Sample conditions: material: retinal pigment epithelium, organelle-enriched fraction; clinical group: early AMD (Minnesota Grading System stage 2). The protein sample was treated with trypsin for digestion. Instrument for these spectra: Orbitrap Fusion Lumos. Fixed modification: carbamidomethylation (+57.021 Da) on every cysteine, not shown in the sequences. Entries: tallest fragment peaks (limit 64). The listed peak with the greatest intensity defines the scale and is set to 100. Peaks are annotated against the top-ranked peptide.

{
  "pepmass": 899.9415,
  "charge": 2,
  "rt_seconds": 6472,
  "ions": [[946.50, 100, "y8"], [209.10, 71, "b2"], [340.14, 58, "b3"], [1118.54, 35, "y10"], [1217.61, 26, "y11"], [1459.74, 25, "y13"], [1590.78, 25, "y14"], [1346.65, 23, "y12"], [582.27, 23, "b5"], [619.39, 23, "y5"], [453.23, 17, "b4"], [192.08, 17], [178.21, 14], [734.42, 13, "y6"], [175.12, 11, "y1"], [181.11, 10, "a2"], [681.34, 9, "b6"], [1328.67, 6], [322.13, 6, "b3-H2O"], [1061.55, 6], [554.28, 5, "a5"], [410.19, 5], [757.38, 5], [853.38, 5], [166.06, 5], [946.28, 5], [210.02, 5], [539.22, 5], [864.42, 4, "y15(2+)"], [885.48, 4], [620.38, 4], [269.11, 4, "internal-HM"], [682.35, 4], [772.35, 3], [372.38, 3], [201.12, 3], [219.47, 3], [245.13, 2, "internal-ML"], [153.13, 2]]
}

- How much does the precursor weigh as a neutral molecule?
  The value is 1797.868 Da, the product of (m/z − 1.00728) and 2.

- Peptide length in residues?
  Residue count: 16.

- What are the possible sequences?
  AHMLEVGDPDDLAFLR, confident

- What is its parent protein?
  Mannosyl-oligosaccharide glucosidase (MOGS, Q13724), residues 520 to 535.

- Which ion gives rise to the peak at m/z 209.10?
  Ion b2 is the peak at m/z 209.10: the first 2 residues (AH), charge 1+.

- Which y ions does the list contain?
  y1, y5, y6, y8, y10, y11, y12, y13, y14 and y15.